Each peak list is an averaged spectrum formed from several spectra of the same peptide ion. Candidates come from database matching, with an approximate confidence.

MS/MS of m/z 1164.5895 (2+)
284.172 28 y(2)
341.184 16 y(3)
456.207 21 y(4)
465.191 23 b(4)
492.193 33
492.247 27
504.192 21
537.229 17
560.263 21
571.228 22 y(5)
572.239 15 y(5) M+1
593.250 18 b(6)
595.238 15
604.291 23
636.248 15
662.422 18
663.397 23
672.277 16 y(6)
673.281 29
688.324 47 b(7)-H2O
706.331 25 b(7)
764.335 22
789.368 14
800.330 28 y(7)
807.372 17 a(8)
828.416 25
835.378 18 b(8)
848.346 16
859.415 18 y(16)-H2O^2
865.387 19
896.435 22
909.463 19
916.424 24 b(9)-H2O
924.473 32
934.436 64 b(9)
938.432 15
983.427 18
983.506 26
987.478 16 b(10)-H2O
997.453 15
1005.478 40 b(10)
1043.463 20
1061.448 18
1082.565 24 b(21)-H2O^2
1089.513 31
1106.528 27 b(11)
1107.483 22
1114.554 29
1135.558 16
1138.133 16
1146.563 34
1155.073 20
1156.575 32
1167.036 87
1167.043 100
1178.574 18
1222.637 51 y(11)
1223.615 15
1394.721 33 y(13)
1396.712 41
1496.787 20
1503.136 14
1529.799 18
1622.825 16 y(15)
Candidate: TFDTAGLEVATPILVQTDDGHK (very strong)
Mods: none; Formula: C102H162N26O36; Theoretical neutral mass: 2327.1645 Da; Share of listed intensity explained: 37%; Bonds covered: 13 of 21

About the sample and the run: Origin (species): Zea mays. Fragmentation method: CID.